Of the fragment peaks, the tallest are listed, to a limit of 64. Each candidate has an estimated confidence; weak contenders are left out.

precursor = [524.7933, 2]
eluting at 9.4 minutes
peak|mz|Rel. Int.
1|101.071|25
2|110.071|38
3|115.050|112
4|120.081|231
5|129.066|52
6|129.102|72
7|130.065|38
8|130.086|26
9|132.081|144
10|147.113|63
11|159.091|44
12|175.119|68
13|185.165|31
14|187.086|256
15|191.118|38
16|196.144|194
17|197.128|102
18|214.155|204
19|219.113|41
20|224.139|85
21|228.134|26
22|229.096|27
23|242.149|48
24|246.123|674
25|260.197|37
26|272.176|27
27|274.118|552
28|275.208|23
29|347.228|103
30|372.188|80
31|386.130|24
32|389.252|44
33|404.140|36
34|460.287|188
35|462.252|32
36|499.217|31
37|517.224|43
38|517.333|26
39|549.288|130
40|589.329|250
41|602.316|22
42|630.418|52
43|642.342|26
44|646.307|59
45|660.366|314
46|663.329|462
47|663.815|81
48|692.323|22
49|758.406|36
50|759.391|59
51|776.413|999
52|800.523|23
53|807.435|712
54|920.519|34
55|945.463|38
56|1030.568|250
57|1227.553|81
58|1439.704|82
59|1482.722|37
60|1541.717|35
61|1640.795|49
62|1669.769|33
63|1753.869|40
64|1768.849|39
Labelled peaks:
- a1, 101.071
- immonium F, 120.081
- y1, 175.119
- a2, 214.155
- b2-H2O, 224.139
- b2, 242.149
- b3-NH3, 372.188
- y3, 389.252
- y4, 460.287
- y5, 589.329
- y6, 660.366
- y7, 807.435
- y8, 920.519
Likeliest peptide: QIFAEATLR, 0.99
Molecular formula: C47H77N13O14
Error: +0.7 ppm
Bonds covered: 7 of 8
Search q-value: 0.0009
Neutral mass: 1047.572 Da

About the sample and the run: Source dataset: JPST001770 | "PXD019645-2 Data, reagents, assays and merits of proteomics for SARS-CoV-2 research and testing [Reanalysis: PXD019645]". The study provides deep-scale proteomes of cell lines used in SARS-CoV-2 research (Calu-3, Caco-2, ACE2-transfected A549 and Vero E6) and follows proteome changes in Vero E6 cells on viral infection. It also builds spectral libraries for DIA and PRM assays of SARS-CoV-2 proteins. Peptides were generated by digestion with trypsin. Tandem mass spectra were obtained on Orbitrap Fusion Lumos.